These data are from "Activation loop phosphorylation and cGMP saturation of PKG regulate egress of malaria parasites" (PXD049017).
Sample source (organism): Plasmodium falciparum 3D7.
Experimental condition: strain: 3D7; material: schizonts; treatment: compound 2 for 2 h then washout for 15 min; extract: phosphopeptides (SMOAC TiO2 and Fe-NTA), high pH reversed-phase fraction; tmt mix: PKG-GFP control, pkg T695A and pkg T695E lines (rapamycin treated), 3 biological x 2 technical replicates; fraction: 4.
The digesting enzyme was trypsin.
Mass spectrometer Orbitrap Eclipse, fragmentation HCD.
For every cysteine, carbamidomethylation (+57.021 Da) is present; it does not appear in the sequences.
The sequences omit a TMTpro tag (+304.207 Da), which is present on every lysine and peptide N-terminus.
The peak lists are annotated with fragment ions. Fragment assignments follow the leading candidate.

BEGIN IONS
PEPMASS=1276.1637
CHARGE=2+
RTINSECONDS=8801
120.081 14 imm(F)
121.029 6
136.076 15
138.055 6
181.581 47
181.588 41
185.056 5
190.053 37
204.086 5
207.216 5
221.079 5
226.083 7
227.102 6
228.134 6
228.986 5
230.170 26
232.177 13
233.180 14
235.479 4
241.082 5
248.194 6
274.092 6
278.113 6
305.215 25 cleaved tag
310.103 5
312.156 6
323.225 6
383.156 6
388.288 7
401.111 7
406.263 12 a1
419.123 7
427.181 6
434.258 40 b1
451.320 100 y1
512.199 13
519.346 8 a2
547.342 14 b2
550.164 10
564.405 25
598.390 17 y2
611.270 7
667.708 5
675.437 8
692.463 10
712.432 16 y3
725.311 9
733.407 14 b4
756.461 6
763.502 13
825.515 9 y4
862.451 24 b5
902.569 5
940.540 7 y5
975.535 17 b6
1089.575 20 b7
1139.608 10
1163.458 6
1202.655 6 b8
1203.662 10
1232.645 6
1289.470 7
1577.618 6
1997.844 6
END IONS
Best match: ELGEELNLLS(+79.97)EDINFK
Match confidence: confident, 99%
Modifications: phosphorylation on S10 | Chemical formula: C98[13C]14H182N21[15N]4O39P | Precursor mass error: +0.5 ppm | Matched intensity: 41% | Neutral mass: 2550.313 Da | Order not fixed by the main ion series: G3-E4, L9-E11